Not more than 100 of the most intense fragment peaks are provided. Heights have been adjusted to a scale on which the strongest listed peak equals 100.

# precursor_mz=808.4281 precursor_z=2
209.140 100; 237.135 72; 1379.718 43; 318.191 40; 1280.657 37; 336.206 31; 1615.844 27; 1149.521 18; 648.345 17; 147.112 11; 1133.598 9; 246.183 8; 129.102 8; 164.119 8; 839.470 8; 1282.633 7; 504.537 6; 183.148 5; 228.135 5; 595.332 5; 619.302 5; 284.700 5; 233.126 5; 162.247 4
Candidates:
1. HVVFGTVVEGMDVVK (0.99)
PTMs: none; Theoretical neutral mass: 1614.8440 Da; Explained intensity: 85%; Cleavages seen: 7 of 14; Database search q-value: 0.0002; Order not fixed by the main ion series: H1-V2, G5-V8, G10-V13
Peaks accounted for:
  129.102 y1-H2O
  147.112 y1
  209.140 a2
  237.135 b2
  246.183 y2
  318.191 b3-H2O
  336.206 b3
  648.345 y6
  839.470 b8
  1133.598 y11
  1280.657 y12
  1379.718 y13
  1615.844 precursor

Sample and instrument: Species listed for the study: Spodoptera frugiperda and Trichoplusia ni. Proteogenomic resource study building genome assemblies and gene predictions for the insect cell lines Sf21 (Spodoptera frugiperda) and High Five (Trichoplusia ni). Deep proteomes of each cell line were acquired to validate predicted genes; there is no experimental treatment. Experimental condition: strain: High Five; material: cells; extract: tryptic peptides, high pH reversed-phase prefractionated; method: MaxQuant Andromeda peak list, HCD FTMS. Proteolysis: trypsin. Peaks come from MaxQuant's processed lists, in which most multiply charged fragments are given as 1+.